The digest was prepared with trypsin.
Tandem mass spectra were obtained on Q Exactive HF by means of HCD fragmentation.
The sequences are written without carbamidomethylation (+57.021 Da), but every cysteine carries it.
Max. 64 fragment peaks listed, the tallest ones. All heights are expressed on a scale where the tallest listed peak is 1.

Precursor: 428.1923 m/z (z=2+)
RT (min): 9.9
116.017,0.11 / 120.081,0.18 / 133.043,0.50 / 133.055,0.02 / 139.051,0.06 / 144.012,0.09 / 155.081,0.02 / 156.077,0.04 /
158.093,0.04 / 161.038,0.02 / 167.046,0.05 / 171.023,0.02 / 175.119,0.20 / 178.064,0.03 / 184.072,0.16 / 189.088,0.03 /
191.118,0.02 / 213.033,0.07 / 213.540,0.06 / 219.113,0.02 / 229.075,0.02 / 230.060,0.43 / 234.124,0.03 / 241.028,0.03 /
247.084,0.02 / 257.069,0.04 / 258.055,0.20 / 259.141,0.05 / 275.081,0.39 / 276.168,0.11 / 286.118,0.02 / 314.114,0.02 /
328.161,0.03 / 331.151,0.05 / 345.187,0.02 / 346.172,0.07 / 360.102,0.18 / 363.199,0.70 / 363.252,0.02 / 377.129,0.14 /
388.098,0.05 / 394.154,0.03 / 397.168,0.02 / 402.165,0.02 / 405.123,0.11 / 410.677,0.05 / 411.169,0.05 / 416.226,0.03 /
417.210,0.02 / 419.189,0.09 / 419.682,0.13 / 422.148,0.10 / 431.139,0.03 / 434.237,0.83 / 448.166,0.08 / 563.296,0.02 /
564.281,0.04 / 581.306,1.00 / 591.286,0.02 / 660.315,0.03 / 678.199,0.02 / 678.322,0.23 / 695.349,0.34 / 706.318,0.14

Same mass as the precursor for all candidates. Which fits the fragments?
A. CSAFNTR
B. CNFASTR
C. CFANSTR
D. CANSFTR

Candidate B: CNFASTR.

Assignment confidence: 99%
Peak labels:
| m/z | ion |
|---|---|
| 175.119 | y1+ |
| 276.168 | y2+ |
| 363.199 | y3+ |
| 434.237 | y4+ |
| 581.306 | y5+ |
| 695.349 | y6+ |
| 275.081 | b2+ |
| 422.148 | b3+ |
| 158.093 | y1-NH3+ |
| 259.141 | y2-NH3+ |
| 345.187 | y3-H2O+ |
| 346.172 | y3-NH3+ |
| 416.226 | y4-H2O+ |
| 417.210 | y4-NH3+ |
| 563.296 | y5-H2O+ |
| 564.281 | y5-NH3+ |
| 678.322 | y6-NH3+ |
| 257.069 | b2-H2O+ |
| 258.055 | b2-NH3+ |
| 405.123 | b3-NH3+ |
| 133.043 | a1+ |
| 247.084 | a2+ |
| 394.154 | a3+ |
| 419.189 | p-H2O++ |
| 419.682 | p-NH3++ |
| 189.088 | int(ST) |
| 191.118 | int(FA-CO) |
| 219.113 | int(FA) |
| 120.081 | F immonium |